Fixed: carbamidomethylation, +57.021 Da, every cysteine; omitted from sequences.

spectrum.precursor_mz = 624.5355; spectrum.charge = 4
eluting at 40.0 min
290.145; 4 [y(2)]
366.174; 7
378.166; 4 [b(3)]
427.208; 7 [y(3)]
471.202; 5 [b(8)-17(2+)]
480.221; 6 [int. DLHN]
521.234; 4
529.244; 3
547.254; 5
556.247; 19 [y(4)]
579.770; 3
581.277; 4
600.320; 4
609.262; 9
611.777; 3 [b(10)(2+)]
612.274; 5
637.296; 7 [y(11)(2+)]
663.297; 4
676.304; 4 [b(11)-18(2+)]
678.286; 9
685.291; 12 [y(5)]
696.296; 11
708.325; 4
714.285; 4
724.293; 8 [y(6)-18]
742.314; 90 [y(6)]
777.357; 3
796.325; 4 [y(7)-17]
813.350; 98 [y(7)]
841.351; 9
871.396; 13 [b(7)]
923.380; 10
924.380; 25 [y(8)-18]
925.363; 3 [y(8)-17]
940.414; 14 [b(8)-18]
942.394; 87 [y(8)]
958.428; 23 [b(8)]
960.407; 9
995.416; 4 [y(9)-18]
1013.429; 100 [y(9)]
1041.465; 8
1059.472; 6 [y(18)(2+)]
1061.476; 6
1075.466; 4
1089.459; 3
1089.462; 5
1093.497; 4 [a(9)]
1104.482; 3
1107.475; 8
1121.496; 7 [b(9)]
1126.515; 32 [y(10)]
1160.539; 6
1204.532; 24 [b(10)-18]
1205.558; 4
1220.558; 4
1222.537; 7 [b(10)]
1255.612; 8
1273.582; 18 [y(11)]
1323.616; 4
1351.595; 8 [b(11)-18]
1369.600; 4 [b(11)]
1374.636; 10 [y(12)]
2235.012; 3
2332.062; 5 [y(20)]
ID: YVDLHNESYTFLAEAGEEHDR, 0.99
Elemental formula: C109H155N29O39
Monoisotopic mass: 2494.1037 Da
Matched intensity: 79%
Neutral mass: 2494.113 Da
Order taken from the database: V2-D3, L4-E7, D20-R21

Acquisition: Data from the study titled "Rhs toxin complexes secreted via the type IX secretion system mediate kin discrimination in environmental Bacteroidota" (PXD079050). The sample material stems from Chryseobacterium nematophagum. Experimental condition: material: culture supernatant (secreted proteins); genotype: wild type; time: overnight culture; extract: TCA precipitation. The digest was prepared with trypsin. Spectra were acquired on timsTOF HT.